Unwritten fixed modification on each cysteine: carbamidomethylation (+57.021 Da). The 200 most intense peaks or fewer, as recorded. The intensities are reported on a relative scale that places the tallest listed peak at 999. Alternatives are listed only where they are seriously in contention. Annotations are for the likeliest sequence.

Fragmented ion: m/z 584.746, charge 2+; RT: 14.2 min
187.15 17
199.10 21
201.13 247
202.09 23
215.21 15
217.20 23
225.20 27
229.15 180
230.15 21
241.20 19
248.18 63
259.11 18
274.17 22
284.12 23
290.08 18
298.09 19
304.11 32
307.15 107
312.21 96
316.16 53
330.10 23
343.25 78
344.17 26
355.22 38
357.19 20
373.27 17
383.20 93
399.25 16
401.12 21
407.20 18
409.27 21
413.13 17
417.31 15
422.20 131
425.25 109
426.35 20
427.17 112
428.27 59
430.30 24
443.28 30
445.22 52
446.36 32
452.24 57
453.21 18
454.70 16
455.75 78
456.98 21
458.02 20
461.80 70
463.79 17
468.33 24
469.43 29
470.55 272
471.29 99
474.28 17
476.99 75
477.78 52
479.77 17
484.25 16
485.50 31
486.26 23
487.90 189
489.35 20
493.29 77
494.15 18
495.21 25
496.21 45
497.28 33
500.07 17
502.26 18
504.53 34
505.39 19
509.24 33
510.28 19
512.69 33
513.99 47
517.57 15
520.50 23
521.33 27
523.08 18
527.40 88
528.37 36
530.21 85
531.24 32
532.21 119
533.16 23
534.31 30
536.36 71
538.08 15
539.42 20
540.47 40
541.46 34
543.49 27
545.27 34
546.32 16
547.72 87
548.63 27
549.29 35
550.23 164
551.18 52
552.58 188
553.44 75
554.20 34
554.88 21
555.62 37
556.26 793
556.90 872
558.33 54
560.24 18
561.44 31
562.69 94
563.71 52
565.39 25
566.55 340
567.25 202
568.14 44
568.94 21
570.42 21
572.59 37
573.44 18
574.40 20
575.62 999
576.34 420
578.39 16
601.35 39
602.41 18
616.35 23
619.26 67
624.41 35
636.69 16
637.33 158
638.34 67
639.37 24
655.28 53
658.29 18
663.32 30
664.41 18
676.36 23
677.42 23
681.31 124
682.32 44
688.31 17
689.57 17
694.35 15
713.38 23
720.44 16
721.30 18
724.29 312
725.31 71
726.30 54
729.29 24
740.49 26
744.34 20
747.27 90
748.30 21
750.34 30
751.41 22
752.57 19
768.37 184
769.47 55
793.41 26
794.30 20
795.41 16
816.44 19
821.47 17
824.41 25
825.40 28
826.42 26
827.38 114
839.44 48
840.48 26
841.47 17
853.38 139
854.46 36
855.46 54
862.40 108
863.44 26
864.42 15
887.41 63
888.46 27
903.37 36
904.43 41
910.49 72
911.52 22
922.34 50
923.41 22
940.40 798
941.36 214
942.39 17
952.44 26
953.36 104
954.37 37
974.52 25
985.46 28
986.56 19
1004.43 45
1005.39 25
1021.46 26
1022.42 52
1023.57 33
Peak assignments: 575.62 precursor-H2O^2, 940.40 y9, 724.29 y7, 201.13 a2, 941.36 y9 13C, 229.15 b2, 550.23 y5, 637.33 y6, 853.38 y8, 422.20 y3, 532.21 b5, 427.17 b4-H2O, 862.40 b9, 307.15 y2, 747.27 b8, 527.40 y10^2, 493.29 y4, 725.31 y7 13C, 638.34 y6 13C, 316.16 b3, 551.18 y5 13C, 1022.42 b10, 445.22 b4, 922.34 y9-H2O, 1004.43 b10-H2O, 854.46 y8 13C, 1023.57 b10 13C, 863.44 b9 13C, 1005.39 b10-H2O 13C, 729.29 b8-H2O, 676.36 b7, 748.30 b8 13C, 494.15 y4 13C
Match: DISESSGADCK
Certainty: high, 99%
Molecular formula: C44H73N13O22S
Calculated mass: 1167.4714 Da
Order taken from the database: none

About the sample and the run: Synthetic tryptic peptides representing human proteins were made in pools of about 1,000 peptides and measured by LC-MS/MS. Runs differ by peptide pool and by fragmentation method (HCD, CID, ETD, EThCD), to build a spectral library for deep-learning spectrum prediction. Conditions of this sample: run type: standard; material: synthetic tryptic peptide pool. Acquired on Orbitrap Fusion ETD with CID. Expect fragment mass errors of up to 0.5 m/z. Source: synthetic peptides.